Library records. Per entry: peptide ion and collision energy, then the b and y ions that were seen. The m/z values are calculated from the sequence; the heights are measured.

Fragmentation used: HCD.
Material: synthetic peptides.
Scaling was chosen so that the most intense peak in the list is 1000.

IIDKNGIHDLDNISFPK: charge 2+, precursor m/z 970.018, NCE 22
147.113|76 [y1+]
244.166|1000 [y2+]
391.234|234 [y3+]
470.297|146 [b4+]
478.266|317 [y4+]
584.340|258 [b5+]
641.362|76 [b6+]
705.393|622 [y6+]
735.373|201 [y13++]
754.446|479 [b7+]
799.420|953 [y14++]
820.420|109 [y7+]
848.439|331 [b15++]
856.934|427 [y15++]
891.505|257 [b8+]
1006.532|267 [b9+]
1048.531|277 [y9+]
1119.616|170 [b10+]
1185.590|517 [y10+]
1234.643|402 [b11+]
1298.674|76 [y11+]
1355.695|270 [y12+]
1461.770|194 [b13+]
1469.738|323 [y13+]
1548.802|146 [b14+]
1695.870|515 [b15+]

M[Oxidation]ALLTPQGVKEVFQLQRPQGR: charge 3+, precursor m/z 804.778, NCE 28
175.119|55 [y1+]
219.080|503 [b2+]
332.164|739 [b3+]
445.248|151 [b4+]
457.252|29 [y4+]
546.296|143 [b5+]
934.018|1000 [y16++]
984.542|438 [y17++]
1041.084|384 [y18++]
1097.626|125 [y19++]

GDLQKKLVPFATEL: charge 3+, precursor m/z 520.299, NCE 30
132.102|1000 [y1+]
173.056|34 [b2+]
261.145|58 [y2+]
286.140|135 [b3+]
335.698|10 [b6++]
362.192|29 [y3+]
392.240|20 [b7++]
414.198|83 [b4+]
441.774|115 [b8++]
490.300|62 [b9++]
542.293|14 [b5+]
563.835|253 [b10++]
599.353|202 [b11++]
649.877|172 [b12++]
670.388|66 [b6+]
677.350|17 [y6+]
714.398|218 [b13++]
783.472|72 [b7+]
882.541|236 [b8+]
1126.662|16 [b10+]
1197.699|17 [b11+]

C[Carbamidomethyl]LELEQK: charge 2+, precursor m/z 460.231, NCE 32
147.113|213 [y1+]
259.153|39 [y4++]
274.122|371 [b2+]
275.171|427 [y2+]
380.216|11 [y6++]
403.165|401 [b3+]
404.214|192 [y3+]
516.249|61 [b4+]
517.298|441 [y4+]
645.291|33 [b5+]
646.341|1000 [y5+]
759.425|285 [y6+]

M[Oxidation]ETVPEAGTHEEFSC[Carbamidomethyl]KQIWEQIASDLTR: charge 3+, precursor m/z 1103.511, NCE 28
175.119|257 [y1+]
277.085|445 [b2+]
378.133|271 [b3+]
389.251|116 [y3+]
477.201|106 [b4+]
591.310|120 [y5+]
662.347|232 [y6+]
775.431|65 [y7+]
903.489|141 [y8+]
1032.532|214 [y9+]
1189.066|100 [y19++]
1218.611|318 [y10+]
1239.589|64 [y20++]
1268.100|78 [y21++]
1303.619|112 [y22++]
1331.695|142 [y11+]
1416.667|1000 [y24++]
1459.754|52 [y12+]

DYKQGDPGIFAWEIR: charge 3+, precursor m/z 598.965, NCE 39
175.119|662 [y1+]
279.098|29 [b2+]
288.203|727 [y2+]
417.246|307 [y3+]
535.251|120 [b4+]
561.267|119 [b10++]
592.273|121 [b5+]
603.325|917 [y4+]
674.362|890 [y5+]
707.299|246 [b6+]
821.430|1000 [y6+]
861.374|473 [b8+]
934.515|37 [y7+]
974.458|181 [b9+]
991.536|96 [y8+]
1088.589|36 [y9+]

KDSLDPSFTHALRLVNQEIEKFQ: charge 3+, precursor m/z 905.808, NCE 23
147.076|496 [y1+]
244.129|89 [b2+]
294.145|220 [y2+]
422.240|108 [y3+]
551.282|63 [y4+]
559.272|703 [b5+]
1026.529|112 [b18++]
1079.076|1000 [y18++]
1083.071|143 [b19++]
1136.590|164 [y19++]
1147.592|168 [b20++]
1211.640|204 [b21++]
1294.161|92 [y22++]

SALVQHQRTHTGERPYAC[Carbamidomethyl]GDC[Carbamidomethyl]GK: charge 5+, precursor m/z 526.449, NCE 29
147.113|126 [y1+]
159.076|1000 [b2+]
272.160|193 [b3+]
364.165|403 [y3+]
536.213|178 [y5+]
622.277|158 [y16+++]
644.998|184 [b17+++]
664.964|394 [y17+++]
685.285|213 [y12++]
710.650|451 [y18+++]
753.336|537 [y19+++]

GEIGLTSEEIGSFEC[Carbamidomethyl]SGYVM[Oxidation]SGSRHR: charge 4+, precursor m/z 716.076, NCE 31
175.119|648 [y1+]
187.071|583 [b2+]
300.155|191 [b3+]
312.178|91 [y2+]
357.177|202 [b4+]
423.704|49 [y7++]
470.261|86 [b5+]
473.238|221 [y8++]
554.769|115 [y9++]
571.309|95 [b6+]
583.280|350 [y10++]
626.796|878 [y11++]
706.812|1000 [y12++]
771.333|802 [y13++]
787.383|80 [b8+]
844.867|301 [y14++]
888.383|233 [y15++]
916.426|227 [b9+]
916.894|845 [y16++]
973.436|200 [y17++]
1037.957|114 [y18++]

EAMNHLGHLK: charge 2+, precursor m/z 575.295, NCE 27
147.113|607 [y1+]
201.087|447 [b2+]
260.197|586 [y2+]
332.127|129 [b3+]
352.714|119 [y6++]
397.256|168 [y3+]
409.735|319 [y7++]
445.701|438 [b8++]
454.277|781 [y4+]
475.255|1000 [y8++]
502.243|441 [b9++]
510.774|738 [y9++]
567.361|552 [y5+]
583.229|319 [b5+]
696.313|359 [b6+]
704.420|567 [y6+]
753.335|133 [b7+]
818.463|573 [y7+]
890.394|514 [b8+]
949.504|371 [y8+]
1003.478|482 [b9+]
1020.541|30 [y9+]

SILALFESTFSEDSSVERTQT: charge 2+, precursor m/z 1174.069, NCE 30
201.123|581 [b2+]
314.207|844 [b3+]
349.172|56 [y3+]
385.245|1000 [b4+]
498.329|206 [b5+]
505.273|265 [y4+]
634.315|240 [y5+]
733.384|125 [y6+]
774.440|82 [b7+]
820.416|184 [y7+]
907.448|503 [y8+]
1022.475|284 [y9+]
1151.517|289 [y10+]
1238.550|737 [y11+]
1385.618|421 [y12+]
1486.666|299 [y13+]
1573.698|498 [y14+]
1702.740|308 [y15+]
1849.809|322 [y16+]

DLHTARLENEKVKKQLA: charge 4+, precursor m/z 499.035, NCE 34
203.139|161 [y2+]
229.118|86 [b2+]
294.197|22 [y5++]
331.198|29 [y3+]
343.732|88 [y6++]
347.685|39 [b6++]
366.177|265 [b3+]
404.227|32 [b7++]
407.779|114 [y7++]
459.293|110 [y4+]
467.225|84 [b4+]
468.749|91 [b8++]
469.584|62 [b12+++]
509.639|107 [y13+++]
512.283|69 [b13+++]
525.770|135 [b9++]
529.322|26 [y9++]
543.321|585 [y14+++]
554.981|61 [b14+++]
587.388|228 [y5+]
589.008|1000 [y15+++]
590.291|178 [b10++]
597.667|136 [b15+++]
635.362|47 [b16+++]
650.385|33 [y11++]
654.339|110 [b11++]
686.456|154 [y6+]
703.873|35 [b12++]
763.954|29 [y13++]
936.490|41 [b8+]
1179.575|23 [b10+]

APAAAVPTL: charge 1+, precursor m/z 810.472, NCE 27
169.097|28 [b2+]
233.150|12 [y2+]
240.134|126 [b3+]
311.171|222 [b4+]
330.202|258 [y3+]
382.208|509 [b5+]
429.271|78 [y4+]
481.277|1000 [b6+]
500.308|5 [y5+]
578.330|18 [b7+]
679.377|24 [b8+]
739.435|4 [y8+]